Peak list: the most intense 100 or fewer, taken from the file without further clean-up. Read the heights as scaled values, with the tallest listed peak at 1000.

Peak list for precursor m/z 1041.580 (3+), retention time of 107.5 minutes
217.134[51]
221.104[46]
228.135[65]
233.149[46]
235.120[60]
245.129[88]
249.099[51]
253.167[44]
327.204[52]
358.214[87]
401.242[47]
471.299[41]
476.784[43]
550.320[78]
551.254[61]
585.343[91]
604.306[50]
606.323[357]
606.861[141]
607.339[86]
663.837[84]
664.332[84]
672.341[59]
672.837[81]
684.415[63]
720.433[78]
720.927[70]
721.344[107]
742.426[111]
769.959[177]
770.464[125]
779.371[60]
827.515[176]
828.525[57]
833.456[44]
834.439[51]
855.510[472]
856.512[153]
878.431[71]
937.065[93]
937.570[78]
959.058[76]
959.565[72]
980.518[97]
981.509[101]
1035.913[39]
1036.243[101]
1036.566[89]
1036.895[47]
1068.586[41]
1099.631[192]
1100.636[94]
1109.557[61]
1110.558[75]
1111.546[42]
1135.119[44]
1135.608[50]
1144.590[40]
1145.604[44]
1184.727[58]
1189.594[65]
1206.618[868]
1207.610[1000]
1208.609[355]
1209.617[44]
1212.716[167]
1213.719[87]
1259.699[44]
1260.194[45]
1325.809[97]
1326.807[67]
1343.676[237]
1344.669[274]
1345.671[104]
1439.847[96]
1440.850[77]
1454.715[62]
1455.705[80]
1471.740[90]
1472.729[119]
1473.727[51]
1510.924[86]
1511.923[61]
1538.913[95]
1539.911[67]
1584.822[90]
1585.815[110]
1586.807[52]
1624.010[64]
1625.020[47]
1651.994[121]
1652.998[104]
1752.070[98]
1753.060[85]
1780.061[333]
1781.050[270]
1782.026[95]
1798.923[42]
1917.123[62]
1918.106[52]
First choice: IRGVTTNIPFILNVLQHPEFLNGTATTR
Posterior probability: 99%
Modified residues: none | Intensity explained: 69% | Source protein: pyruvate carboxylase (BN1205_032410, V4YQK1) | Measured neutral mass: 3121.718 Da
What each peak is: internal PF-CO at 217.134 | internal NI at 228.135 | internal HP at 235.120 | internal PF at 245.129 | b2-NH3 at 253.167 | internal LNV at 327.204 | internal IPF at 358.214 | internal IPFI at 471.299 | b9(2+) at 476.784 | b10(2+) at 550.320 | internal PFILN at 585.343 | y6 at 606.323 | b11(2+) at 606.861 | y12-NH3(2+) at 663.837 | y12(2+) at 672.341 | y12(2+) M+1 at 672.837 | internal PFILNV at 684.415 | b13(2+) at 720.433 | b7 at 742.426 | b14(2+) at 769.959 | b14(2+) M+1 at 770.464 | a8 at 827.515 | a8 M+1 at 828.525 | y8 at 833.456 | b8 at 855.510 | b8 M+1 at 856.512 | b17(2+) at 959.058 | b17(2+) M+1 at 959.565 | y9 at 980.518 | precursor-NH3(3+) at 1035.913 | precursor-NH3(3+) M+1 at 1036.243 | b10 at 1099.631 | b10 M+1 at 1100.636 | y10 at 1109.557 | y10 M+1 at 1110.558 | a11 at 1184.727 | y11-NH3 at 1189.594 | y11 at 1206.618 | b11 at 1212.716 | b11 M+1 at 1213.719 | b12 at 1325.809 | b12 M+1 at 1326.807 | y12 at 1343.676 | y12 M+1 at 1344.669 | y12 M+2 at 1345.671 | b13 at 1439.847 | b13 M+1 at 1440.850 | y13-NH3 at 1454.715 | y13 at 1471.740 | a14 at 1510.924 | a14 M+1 at 1511.923 | b14 at 1538.913 | b14 M+1 at 1539.911 | y14 at 1584.822 | y14 M+1 at 1585.815 | y14 M+2 at 1586.807 | a15 at 1624.010 | a15 M+1 at 1625.020 | b15 at 1651.994 | b15 M+1 at 1652.998 | a16 at 1752.070 | a16 M+1 at 1753.060 | b16 at 1780.061 | b16 M+1 at 1781.050 | b17 at 1917.123

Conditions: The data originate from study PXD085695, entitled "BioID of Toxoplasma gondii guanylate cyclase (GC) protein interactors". Sample organism: Toxoplasma gondii RH. Conditions of this sample: strain: RH; material: tachyzoites (purified from human foreskin fibroblasts); treatment: biotin 160 µM; time: 18 h; medium: D10 medium on human foreskin fibroblasts; extract: streptavidin pull-down of biotinylated proteins, on-bead trypsin digest. Proteolysis was carried out with trypsin. Recorded on Q Exactive.